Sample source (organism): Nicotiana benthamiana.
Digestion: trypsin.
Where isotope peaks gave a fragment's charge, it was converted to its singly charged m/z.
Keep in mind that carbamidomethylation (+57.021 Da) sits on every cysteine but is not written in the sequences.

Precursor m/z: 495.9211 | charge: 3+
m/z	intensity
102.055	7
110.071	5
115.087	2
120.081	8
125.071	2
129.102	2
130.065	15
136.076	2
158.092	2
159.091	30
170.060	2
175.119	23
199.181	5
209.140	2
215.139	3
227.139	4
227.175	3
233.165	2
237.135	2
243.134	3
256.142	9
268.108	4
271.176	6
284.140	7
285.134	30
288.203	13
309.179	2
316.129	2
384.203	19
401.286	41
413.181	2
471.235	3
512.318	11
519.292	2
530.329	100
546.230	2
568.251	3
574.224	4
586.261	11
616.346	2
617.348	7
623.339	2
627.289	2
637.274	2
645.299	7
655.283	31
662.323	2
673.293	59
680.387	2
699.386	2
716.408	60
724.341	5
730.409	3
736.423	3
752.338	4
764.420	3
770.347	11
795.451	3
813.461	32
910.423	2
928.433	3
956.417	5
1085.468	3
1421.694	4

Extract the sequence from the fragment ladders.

From precursor m/z 495.9211 and charge 3+, the neutral mass comes to 1484.741 Da.

y ladder, starting at 19.018 for water plus a proton, read from the C-terminus:
y1 175.119: +156.101 = R
y2 288.203: +113.084 = L/I
y3 401.286: +113.083 = L/I
y4 530.329: +129.043 = E
y5 716.408: +186.079 = W
y6 813.461: +97.053 = P
Delta (MH+ - last y): 672.29 = an open gap

b series | from N-terminus | start H+ (1.007):
b2 285.134: +284.127 = possibly F + H (order not shown)
b3 384.203: +99.069 = V
b4 471.235: +87.032 = S
b5 586.261: +115.026 = D
b6 673.293: +87.032 = S
b7 770.347: +97.054 = P
b8 956.417: +186.070 = W
b9 1085.468: +129.051 = E
Subtract the last b ion from the whole peptide (MH+, less water): 382.27 = an open gap

Partial sequence: {284.127}VSDSPWELLR. I and L are not distinguished.

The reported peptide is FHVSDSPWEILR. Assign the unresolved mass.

284.127 Da is FH, whose residues add up to 284.127.
Its calculated mass is 1484.741 Da, and the precursor gives 1484.741.

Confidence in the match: almost certain, 99%
Assigned peaks:
- y4, 530.329
- y5, 716.408
- b6, 673.293
- y3, 401.286
- y6, 813.461
- b6-H2O, 655.283
- b2, 285.134
- Imm-W, 159.091
- y1, 175.119
- b3, 384.203
- y2, 288.203
- b5, 586.261
- b7, 770.347
- y4-H2O, 512.318
- internal PW-CO, 256.142
- Imm-F, 120.081
- Imm-E, 102.055
- internal PW, 284.140
- a6, 645.299
- y2-NH3, 271.176
- Imm-H, 110.071
- internal IL-CO, 199.181
- b8, 956.417
- b7-H2O, 752.338
- a8, 928.433
- internal IL, 227.175
- b4, 471.235
- y6-H2O, 795.451
- b5-H2O, 568.251
- internal EI-CO, 215.139
- b9, 1085.468
- internal EI, 243.134
- internal HV, 237.135
- internal PWE, 413.181
- y1-NH3, 158.092
- y5-NH3, 699.386
- internal HV-CO, 209.140
- internal WE, 316.129